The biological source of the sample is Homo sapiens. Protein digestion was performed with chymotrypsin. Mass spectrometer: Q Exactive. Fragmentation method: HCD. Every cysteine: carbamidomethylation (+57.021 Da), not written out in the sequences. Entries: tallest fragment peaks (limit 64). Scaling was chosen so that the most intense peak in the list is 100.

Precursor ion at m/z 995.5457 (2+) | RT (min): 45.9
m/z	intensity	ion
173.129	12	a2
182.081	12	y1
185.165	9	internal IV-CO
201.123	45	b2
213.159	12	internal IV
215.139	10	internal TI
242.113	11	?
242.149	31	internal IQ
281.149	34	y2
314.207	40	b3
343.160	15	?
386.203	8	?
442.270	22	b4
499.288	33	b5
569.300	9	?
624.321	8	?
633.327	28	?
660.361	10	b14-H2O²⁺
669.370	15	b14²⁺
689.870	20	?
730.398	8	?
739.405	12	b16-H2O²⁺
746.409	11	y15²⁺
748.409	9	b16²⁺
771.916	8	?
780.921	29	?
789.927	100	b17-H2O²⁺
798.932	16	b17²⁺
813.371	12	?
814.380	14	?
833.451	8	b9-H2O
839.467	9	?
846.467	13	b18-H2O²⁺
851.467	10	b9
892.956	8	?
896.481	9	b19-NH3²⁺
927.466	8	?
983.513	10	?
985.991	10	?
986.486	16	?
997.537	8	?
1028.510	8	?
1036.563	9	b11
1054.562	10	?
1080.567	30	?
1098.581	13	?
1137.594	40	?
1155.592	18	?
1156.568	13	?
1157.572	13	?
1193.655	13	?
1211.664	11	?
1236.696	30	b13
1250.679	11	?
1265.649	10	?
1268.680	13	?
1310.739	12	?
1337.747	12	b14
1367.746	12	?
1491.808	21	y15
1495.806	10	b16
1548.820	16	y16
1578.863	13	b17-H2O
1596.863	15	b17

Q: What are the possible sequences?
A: SLIQGPPGTGKTVTSATIVY (almost certain)

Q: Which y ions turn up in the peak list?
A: y1, y2, y15 and y16.

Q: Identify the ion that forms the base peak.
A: The m/z 789.927 peak is b17-H2O²⁺, meaning the first 17 residues (SLIQGPPGTGKTVTSAT), charge 2+ after loss of water.

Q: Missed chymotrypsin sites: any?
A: 1 altogether: after L2.

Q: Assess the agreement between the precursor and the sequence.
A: A theoretical m/z of 995.5464 puts the error at -0.7 ppm.